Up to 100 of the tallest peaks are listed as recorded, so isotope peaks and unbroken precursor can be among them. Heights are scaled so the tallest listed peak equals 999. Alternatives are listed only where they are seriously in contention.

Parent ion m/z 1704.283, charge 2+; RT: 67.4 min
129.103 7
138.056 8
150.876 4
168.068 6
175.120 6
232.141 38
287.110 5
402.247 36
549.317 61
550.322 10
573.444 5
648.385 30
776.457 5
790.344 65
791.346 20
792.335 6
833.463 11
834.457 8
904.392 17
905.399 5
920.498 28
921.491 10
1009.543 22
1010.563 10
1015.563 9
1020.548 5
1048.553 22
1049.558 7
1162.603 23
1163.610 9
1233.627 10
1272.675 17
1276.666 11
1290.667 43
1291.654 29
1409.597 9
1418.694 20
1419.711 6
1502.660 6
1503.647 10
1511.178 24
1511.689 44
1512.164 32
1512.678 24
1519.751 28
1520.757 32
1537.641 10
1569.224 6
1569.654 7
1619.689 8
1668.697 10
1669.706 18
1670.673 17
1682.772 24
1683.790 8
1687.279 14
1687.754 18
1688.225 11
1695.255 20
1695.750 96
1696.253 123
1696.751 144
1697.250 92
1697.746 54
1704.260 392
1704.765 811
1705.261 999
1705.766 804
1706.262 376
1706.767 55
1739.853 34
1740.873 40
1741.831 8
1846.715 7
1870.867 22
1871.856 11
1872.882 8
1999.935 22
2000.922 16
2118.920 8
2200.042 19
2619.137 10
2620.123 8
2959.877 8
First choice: LGTDKC(+57.02)DNSSMSLQMGYTQGANQSGQVFGLGR
Chance of being right: 0.99
Mods: carbamidomethylation on C6; Calculated monoisotopic mass: 3406.5340 Da; Explained intensity: 23%; Backbone bonds with an ion: 20 of 31; From protein: Calponin-2 (CNN2, Q99439); Location: 235-266; Neutral mass: 3406.551 Da; Residues the ladder does not order: L1-D4, K5-D7, S9-L13, G16-Y17, G29-L30
Peak assignments:
175.120  y1
232.141  y2
402.247  y4
549.317  y5
550.322  y5 13C
648.385  y6
776.457  y7
790.344  b7
791.346  b7 13C
833.463  y8
904.392  b8
905.399  b8 13C
920.498  y9
1048.553  y10
1049.558  y10 13C
1162.603  y11
1163.610  y11 13C
1233.627  y12
1290.667  y13
1409.597  b13
1418.694  y14
1502.660  y28-NH3 2+
1503.647  b28 2+
1511.178  y28 2+
1511.689  y28 2+ 13C
1519.751  y15
1520.757  y15 13C
1537.641  b14
1668.697  b15
1669.706  b15 13C
1695.255  precursor-H2O 2+
1695.750  precursor-NH3 2+
1696.253  precursor-NH3 2+ 13C
1696.751  precursor-NH3 2+ 13C2
1697.250  precursor-NH3 2+ 13C3
1739.853  y17
1870.867  y18
1871.856  y18 13C

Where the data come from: The sample analysed here came from Homo sapiens. Experimental condition: extract: whole proteome; method: triplex SILAC (light/medium/heavy), basic reversed-phase fractionation, Q Exactive; silac mix: light DMSO, medium lenalidomide 1 uM, heavy lenalidomide 10 uM; fraction: 14. Digestion: trypsin. Ions fragmented via HCD.